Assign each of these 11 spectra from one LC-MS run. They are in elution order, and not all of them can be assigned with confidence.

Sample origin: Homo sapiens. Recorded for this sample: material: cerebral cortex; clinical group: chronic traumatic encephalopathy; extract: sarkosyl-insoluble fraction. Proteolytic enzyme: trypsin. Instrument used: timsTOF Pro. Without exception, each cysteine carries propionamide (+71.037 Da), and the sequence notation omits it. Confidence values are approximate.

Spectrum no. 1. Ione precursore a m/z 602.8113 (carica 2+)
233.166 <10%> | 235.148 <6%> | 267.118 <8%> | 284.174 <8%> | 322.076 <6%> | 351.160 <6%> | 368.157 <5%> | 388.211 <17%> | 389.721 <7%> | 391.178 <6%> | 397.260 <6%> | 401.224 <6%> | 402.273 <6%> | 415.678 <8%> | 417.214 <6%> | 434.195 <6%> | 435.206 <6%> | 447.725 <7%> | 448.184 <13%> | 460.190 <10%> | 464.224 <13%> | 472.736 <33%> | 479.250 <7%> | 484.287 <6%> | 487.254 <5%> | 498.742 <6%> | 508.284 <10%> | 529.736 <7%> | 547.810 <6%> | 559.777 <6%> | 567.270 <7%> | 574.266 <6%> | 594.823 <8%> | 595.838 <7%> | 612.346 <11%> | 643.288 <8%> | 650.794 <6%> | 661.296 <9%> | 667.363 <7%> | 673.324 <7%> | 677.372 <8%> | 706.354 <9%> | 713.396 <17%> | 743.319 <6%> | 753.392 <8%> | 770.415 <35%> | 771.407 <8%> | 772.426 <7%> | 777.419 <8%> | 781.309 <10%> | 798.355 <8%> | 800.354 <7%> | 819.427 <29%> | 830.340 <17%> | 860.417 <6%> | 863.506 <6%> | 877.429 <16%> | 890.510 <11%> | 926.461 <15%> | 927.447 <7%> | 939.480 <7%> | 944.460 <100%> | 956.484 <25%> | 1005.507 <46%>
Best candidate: FICGTQSIHK
Chance of being right: 0.99
Intensity explained: 37%; Bonds covered: 7 of 9
Peak identities:
m/z 284.174: y2+
m/z 397.260: y3+
m/z 484.287: y4+
m/z 612.346: y5+
m/z 713.396: y6+
m/z 770.415: y7+
m/z 944.460: y8+
m/z 472.736: y8++
m/z 435.206: b3+
m/z 753.392: y7-NH3+
m/z 926.461: y8-H2O+
m/z 927.447: y8-NH3+
m/z 464.224: y8-NH3++
m/z 233.166: a2+

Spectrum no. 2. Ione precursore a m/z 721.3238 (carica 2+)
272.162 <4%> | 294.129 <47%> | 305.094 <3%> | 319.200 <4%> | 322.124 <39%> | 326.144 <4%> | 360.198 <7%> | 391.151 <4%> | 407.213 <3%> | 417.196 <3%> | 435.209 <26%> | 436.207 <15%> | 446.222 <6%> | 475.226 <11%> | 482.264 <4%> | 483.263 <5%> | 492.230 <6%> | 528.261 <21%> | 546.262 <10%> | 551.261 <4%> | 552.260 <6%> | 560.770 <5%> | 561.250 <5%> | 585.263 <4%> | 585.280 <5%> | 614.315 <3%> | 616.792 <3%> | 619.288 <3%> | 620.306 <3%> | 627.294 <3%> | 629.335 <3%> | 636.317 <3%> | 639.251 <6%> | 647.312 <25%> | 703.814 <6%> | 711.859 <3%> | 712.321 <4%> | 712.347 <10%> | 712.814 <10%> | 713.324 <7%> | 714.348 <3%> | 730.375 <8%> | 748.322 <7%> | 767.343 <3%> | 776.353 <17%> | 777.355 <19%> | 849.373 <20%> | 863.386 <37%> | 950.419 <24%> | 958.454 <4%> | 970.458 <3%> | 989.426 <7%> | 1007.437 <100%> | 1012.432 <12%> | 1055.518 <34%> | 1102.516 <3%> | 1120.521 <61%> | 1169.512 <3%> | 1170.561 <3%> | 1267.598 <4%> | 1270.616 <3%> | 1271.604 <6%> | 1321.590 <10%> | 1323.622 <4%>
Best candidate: CFLGSSETADANR
Chance of being right: 0.99
Intensity explained: 65%; Bonds covered: 10 of 12
Peak identities:
m/z 360.198: y3+
m/z 475.226: y4+
m/z 546.262: y5+
m/z 647.312: y6+
m/z 776.353: y7+
m/z 863.386: y8+
m/z 950.419: y9+
m/z 1007.437: y10+
m/z 1120.521: y11+
m/z 560.770: y11++
m/z 1267.598: y12+
m/z 322.124: b2+
m/z 435.209: b3+
m/z 492.230: b4+
m/z 528.261: y5-H2O+
m/z 989.426: y10-H2O+
m/z 1102.516: y11-H2O+
m/z 552.260: y11-NH3++
m/z 417.196: b3-H2O+
m/z 561.250: b5-H2O+
m/z 294.129: a2+
m/z 407.213: a3+
m/z 712.321: parent-H2O++
m/z 712.814: parent-NH3++

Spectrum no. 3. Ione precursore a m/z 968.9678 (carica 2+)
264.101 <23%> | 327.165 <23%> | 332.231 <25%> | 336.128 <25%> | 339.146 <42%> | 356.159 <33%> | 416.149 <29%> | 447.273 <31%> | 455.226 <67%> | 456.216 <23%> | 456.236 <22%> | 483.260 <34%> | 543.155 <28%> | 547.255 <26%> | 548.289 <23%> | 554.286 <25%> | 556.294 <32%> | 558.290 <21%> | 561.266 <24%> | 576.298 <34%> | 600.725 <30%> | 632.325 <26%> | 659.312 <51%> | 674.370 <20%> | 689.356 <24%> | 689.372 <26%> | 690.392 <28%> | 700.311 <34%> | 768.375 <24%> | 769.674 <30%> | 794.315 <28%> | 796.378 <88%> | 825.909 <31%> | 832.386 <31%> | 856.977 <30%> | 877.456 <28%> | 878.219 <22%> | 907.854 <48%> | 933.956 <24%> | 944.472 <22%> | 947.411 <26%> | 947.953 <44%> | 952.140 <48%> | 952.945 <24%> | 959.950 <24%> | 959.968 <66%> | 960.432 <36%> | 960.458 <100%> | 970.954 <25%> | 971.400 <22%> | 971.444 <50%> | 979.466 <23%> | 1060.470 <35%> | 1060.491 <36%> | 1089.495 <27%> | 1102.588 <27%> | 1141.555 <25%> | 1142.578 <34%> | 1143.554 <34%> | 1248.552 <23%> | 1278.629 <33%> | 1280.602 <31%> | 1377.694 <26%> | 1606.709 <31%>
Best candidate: GQTCVVHYTGMLEDGKK
Chance of being right: 0.99
Intensity explained: 31%; Bonds covered: 8 of 16
Peak identities:
m/z 332.231: y3+
m/z 576.298: y5+
m/z 689.372: y6+
m/z 877.456: y8+
m/z 1141.555: y10+
m/z 1278.629: y11+
m/z 1377.694: y12+
m/z 689.356: y12++
m/z 825.909: y14++
m/z 659.312: b6+
m/z 796.378: b7+
m/z 1060.491: b9+
m/z 1248.552: b11+
m/z 558.290: y5-H2O+
m/z 959.968: parent-H2O++
m/z 960.458: parent-NH3++

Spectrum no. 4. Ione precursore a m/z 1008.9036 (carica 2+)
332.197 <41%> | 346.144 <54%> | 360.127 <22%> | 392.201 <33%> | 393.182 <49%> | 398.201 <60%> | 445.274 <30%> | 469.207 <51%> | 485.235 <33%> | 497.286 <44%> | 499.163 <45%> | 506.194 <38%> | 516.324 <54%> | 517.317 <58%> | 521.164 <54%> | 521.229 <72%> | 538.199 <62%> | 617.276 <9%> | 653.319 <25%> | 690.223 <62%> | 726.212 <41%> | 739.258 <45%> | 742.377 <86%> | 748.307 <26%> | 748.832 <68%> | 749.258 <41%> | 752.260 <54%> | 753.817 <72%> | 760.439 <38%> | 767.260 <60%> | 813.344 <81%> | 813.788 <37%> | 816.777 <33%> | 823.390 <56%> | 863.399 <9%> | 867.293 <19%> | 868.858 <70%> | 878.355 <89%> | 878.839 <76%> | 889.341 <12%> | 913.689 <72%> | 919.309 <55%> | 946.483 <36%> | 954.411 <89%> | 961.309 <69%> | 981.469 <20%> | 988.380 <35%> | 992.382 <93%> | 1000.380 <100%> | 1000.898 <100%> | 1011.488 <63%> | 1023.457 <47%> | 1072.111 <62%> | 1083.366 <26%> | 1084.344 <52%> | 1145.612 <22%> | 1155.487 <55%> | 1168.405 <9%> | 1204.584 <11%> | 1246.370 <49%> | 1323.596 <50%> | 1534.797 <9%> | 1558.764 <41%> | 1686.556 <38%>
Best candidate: DFDQNM(ox)NDSCEDALANK
Chance of being right: 0.90
Intensity explained: 18%; Bonds covered: 6 of 16
Peak identities:
m/z 332.197: y3+
m/z 445.274: y4+
m/z 516.324: y5+
m/z 506.194: b4+
m/z 767.260: b6+
m/z 1083.366: b9+
m/z 742.377: y7-H2O+
m/z 868.858: y15-H2O++
m/z 749.258: b6-H2O+
m/z 1000.380: parent-NH3++

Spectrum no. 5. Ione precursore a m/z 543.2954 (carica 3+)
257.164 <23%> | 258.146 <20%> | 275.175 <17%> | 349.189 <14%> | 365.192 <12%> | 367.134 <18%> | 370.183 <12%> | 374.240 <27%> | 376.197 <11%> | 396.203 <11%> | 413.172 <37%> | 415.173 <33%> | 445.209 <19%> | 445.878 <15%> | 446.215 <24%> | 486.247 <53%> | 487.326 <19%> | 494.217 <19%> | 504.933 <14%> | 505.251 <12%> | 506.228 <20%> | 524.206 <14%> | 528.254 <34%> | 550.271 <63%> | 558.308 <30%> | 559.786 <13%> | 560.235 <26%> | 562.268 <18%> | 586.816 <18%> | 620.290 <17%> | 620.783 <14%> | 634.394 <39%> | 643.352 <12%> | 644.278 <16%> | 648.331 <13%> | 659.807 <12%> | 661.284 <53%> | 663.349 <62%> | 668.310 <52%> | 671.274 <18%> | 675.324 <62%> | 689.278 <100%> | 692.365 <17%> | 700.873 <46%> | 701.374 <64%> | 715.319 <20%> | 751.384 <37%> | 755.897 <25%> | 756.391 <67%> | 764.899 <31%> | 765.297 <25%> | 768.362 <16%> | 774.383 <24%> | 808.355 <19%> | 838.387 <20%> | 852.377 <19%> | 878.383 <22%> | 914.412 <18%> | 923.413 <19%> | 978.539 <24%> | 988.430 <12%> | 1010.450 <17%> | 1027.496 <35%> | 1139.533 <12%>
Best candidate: VQDLGHGCIFLVQK
Chance of being right: 0.99
Intensity explained: 29%; Bonds covered: 10 of 13
Peak identities:
m/z 275.175: y2+
m/z 374.240: y3+
m/z 487.326: y4+
m/z 634.394: y5+
m/z 978.539: y8+
m/z 558.308: y9++
m/z 586.816: y10++
m/z 643.352: y11++
m/z 700.873: y12++
m/z 764.899: y13++
m/z 258.146: y2-NH3+
m/z 692.365: y12-NH3++
m/z 755.897: y13-H2O++
m/z 756.391: y13-NH3++
m/z 562.268: b10-H2O++
m/z 365.192: LGHG internal
m/z 701.374: y12++ isotope

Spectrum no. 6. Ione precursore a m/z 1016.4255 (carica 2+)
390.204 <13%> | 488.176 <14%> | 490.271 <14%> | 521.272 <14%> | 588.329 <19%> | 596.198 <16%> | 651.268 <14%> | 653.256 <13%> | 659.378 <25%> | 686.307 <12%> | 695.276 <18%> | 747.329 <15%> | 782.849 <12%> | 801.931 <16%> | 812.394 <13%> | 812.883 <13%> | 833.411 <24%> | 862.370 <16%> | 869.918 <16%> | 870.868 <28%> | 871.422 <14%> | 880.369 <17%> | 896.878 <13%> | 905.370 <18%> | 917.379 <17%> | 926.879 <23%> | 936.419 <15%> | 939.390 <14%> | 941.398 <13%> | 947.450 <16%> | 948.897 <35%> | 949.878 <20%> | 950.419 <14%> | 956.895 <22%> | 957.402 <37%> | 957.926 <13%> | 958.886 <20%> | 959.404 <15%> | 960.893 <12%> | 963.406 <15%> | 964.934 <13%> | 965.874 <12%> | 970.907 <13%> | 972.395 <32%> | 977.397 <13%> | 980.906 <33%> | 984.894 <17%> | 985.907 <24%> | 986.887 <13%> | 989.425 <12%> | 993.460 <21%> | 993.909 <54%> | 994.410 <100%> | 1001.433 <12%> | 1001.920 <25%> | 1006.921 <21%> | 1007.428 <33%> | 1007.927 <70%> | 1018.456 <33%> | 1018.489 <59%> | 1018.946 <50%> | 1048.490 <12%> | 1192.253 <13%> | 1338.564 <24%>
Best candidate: YECEVTNELEDDAGM(ox)VK
Chance of being right: 0.90
Intensity explained: 15%; Bonds covered: 5 of 16
Peak identities:
m/z 521.272: y5+
m/z 880.369: y8+
m/z 993.460: y9+
m/z 596.198: b4+
m/z 695.276: b5+
m/z 862.370: y8-H2O+
m/z 1007.428: parent-H2O++
m/z 1007.927: parent-NH3++

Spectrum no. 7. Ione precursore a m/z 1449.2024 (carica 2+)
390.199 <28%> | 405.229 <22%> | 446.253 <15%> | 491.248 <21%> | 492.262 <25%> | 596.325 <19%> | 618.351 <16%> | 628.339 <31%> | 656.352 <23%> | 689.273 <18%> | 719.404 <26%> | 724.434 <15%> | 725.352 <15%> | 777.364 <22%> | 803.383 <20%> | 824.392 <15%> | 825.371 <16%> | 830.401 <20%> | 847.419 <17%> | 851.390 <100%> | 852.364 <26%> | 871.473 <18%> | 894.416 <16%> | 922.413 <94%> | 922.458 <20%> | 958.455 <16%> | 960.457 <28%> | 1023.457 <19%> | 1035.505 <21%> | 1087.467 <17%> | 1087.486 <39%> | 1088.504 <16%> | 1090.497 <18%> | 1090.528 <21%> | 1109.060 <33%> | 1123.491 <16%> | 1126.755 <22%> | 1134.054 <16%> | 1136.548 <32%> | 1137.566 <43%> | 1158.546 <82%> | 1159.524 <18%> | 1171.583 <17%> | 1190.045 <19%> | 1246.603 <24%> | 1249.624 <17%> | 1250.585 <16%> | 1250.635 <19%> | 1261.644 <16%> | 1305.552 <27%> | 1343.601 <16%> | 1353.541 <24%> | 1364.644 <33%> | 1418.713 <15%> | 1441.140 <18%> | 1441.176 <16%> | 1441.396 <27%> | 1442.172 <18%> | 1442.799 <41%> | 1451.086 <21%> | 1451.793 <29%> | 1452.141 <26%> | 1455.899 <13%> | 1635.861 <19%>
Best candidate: LVWQESSQEAPFM(ox)VITLASDASSQTR
Chance of being right: 0.90
Intensity explained: 33%; Bonds covered: 11 of 25
Peak identities:
m/z 491.248: y4+
m/z 851.390: y8+
m/z 922.413: y9+
m/z 1035.505: y10+
m/z 1136.548: y11+
m/z 1249.624: y12+
m/z 656.352: b5+
m/z 830.401: b7+
m/z 958.455: b8+
m/z 1087.486: b9+
m/z 1158.546: b10+
m/z 725.352: b6-H2O+
m/z 628.339: a5+
m/z 1250.635: y12+ isotope

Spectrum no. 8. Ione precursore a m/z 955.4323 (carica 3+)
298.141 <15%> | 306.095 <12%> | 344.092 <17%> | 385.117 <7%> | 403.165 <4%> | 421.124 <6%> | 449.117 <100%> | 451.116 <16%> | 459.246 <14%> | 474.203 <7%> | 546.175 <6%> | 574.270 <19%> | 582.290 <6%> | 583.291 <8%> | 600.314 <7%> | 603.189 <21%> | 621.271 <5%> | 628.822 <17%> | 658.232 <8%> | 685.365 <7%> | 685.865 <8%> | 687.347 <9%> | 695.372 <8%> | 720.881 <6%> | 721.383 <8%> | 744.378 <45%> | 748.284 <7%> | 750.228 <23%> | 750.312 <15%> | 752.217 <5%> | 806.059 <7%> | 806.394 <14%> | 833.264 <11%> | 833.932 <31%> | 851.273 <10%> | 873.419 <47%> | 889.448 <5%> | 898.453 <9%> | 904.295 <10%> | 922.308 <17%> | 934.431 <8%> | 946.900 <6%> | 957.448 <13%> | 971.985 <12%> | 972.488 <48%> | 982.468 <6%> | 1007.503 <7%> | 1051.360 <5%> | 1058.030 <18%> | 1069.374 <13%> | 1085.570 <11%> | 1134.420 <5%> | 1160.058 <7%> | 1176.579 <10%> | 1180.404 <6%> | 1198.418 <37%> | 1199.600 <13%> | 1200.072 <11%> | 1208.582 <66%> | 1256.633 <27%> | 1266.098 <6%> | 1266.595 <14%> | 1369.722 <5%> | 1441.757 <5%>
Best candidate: (pyro)-QFSGWM(ox)DSMEANLNESERQHAELR
Chance of being right: 0.40
Close rivals: (pyro)-QFSGWMDSM(ox)EANLNESERQHAELR 0.20
Too few site-determining ions to place the modification firmly.
Peak identities for the leading candidate:
m/z 833.932: y14++
m/z 898.453: y15++
m/z 403.165: b4+
m/z 1069.374: b9+
m/z 1198.418: b10+
m/z 889.448: y15-H2O++
m/z 1051.360: b9-H2O+
m/z 1180.404: b10-H2O+

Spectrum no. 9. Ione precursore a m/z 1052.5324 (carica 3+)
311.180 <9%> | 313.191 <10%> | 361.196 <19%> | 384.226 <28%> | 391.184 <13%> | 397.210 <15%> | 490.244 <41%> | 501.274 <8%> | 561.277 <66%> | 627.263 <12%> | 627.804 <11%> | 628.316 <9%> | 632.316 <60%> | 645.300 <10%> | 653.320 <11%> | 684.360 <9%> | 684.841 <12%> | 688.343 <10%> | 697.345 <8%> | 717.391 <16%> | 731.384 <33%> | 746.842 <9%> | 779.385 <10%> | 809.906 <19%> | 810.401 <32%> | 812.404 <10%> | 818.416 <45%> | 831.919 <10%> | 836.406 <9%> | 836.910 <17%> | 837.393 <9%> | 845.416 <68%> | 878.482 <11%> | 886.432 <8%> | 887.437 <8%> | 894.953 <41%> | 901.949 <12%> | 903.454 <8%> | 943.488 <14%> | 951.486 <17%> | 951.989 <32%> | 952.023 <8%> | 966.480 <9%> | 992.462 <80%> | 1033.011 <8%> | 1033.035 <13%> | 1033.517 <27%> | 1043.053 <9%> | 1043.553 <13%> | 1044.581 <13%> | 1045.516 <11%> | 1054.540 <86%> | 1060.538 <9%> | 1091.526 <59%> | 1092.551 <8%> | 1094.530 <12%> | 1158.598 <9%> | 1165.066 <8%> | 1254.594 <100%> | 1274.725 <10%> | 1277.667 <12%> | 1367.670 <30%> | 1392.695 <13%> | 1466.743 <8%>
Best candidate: VVNAPIFHVNADDPEAVIYVCSVAAEWR
Chance of being right: 0.99
Intensity explained: 67%; Bonds covered: 17 of 27
Peak identities:
m/z 361.196: y2+
m/z 490.244: y3+
m/z 561.277: y4+
m/z 632.316: y5+
m/z 731.384: y6+
m/z 818.416: y7+
m/z 992.462: y8+
m/z 1091.526: y9+
m/z 1254.594: y10+
m/z 627.804: y10++
m/z 1367.670: y11+
m/z 1466.743: y12+
m/z 313.191: b3+
m/z 384.226: b4+
m/z 878.482: b8+
m/z 1277.667: b12+
m/z 1392.695: b13+
m/z 809.906: b15++
m/z 845.416: b16++
m/z 894.953: b17++
m/z 951.486: b18++
m/z 1033.011: b19++
m/z 688.343: b13-NH3++
m/z 836.406: b16-H2O++
m/z 836.910: b16-NH3++
m/z 886.432: b17-NH3++
m/z 397.210: PEAV internal
m/z 810.401: b15++ isotope
m/z 951.989: b18++ isotope

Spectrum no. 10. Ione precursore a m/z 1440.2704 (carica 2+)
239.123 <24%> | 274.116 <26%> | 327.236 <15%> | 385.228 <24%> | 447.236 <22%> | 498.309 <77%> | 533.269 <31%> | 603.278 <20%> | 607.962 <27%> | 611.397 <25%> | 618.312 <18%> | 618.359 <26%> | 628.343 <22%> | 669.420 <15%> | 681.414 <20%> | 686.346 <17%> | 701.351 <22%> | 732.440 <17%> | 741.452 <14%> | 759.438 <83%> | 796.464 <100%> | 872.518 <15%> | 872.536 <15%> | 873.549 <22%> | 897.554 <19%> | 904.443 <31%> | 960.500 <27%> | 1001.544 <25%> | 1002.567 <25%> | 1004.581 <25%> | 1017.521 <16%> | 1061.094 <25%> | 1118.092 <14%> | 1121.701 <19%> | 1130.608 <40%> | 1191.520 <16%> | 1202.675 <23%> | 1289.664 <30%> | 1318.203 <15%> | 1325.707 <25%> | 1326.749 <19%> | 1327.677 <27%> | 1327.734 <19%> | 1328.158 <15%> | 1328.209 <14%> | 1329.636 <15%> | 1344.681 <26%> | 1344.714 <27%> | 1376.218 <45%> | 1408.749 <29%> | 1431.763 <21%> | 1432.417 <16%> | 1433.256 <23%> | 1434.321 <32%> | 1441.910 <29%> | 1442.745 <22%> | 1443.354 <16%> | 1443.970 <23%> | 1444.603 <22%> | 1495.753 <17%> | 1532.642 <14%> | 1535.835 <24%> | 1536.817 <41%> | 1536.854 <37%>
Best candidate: IIGFGSALLEEVDPNPANFVGAGIIHTK
Chance of being right: 0.90
Intensity explained: 29%; Bonds covered: 7 of 27
Peak identities:
m/z 498.309: y4+
m/z 611.397: y5+
m/z 796.464: y8+
m/z 1535.835: y15+
m/z 759.438: b8+
m/z 872.518: b9+
m/z 1130.608: b11+
m/z 1344.714: b13+
m/z 1289.664: y25-H2O++
m/z 1318.203: y26-H2O++
m/z 628.343: b7-H2O+
m/z 1431.763: parent-NH3++

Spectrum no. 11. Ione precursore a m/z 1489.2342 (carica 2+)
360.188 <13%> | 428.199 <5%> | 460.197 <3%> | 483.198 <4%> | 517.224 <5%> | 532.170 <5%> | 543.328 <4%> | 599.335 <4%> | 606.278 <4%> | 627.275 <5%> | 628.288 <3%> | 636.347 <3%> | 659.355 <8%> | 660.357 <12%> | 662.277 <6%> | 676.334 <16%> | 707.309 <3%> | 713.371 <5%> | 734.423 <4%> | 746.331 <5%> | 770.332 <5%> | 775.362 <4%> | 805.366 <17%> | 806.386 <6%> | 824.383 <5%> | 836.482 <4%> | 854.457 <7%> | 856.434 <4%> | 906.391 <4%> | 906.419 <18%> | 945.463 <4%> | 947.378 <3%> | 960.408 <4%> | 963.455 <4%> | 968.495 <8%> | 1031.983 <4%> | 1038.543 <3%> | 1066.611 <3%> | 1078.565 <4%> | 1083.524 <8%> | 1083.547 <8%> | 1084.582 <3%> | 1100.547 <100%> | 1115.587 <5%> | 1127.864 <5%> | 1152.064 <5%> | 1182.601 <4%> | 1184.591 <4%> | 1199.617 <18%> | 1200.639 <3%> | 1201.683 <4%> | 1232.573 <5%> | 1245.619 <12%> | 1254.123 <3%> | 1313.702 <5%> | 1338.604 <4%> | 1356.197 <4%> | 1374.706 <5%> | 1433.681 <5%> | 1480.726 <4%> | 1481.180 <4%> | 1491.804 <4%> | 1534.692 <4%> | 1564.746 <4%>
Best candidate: SNVDFLETPELTSTMLVPASWWILNN
Chance of being right: 0.90
Intensity explained: 51%; Bonds covered: 9 of 25
Peak identities:
m/z 360.188: y3+
m/z 659.355: y5+
m/z 1100.547: y9+
m/z 1199.617: y10+
m/z 676.334: b6+
m/z 805.366: b7+
m/z 906.419: b8+
m/z 1245.619: b11+
m/z 1433.681: b13+
m/z 1083.524: y9-NH3+
m/z 1182.601: y10-NH3+
m/z 1480.726: parent-NH3++
m/z 460.197: SWW internal
m/z 599.335: WWIL internal
m/z 628.288: PASWW internal